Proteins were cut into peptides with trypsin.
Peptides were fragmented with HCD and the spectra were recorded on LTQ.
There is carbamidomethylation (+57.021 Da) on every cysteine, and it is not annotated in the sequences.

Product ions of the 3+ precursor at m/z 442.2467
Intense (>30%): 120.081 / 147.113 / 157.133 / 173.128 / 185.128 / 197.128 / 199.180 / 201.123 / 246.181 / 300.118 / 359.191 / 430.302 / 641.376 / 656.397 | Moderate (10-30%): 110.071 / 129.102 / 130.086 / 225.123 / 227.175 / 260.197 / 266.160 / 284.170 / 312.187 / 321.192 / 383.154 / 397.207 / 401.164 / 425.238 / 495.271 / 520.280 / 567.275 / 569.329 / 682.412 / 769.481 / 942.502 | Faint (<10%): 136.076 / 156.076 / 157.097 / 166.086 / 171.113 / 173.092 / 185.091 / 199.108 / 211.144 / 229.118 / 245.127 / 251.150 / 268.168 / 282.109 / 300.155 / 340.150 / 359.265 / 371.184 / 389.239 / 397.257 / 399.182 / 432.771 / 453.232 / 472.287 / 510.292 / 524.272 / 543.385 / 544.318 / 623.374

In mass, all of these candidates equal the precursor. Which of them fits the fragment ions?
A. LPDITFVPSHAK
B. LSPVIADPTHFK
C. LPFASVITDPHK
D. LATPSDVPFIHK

Choice D (LATPSDVPFIHK).

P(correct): 0.99
Assigned peaks: 110.07: immonium H | 120.08: immonium F | 129.10: y1-H2O | 130.09: y1-NH3 | 147.11: y1 | 157.13: a2 | 185.13: b2 | 266.16: y2-H2O | 268.17: b3-H2O | 282.11: PSD-H2O internal | 284.17: y2 | 300.12: PSD internal | 321.19: y5^2+ | 397.26: y3 | 401.16: TPSD internal | 495.27: PFIH internal | 520.28: y9^2+ | 544.32: y4 | 567.28: b6-H2O | 641.38: y5 | 942.50: y8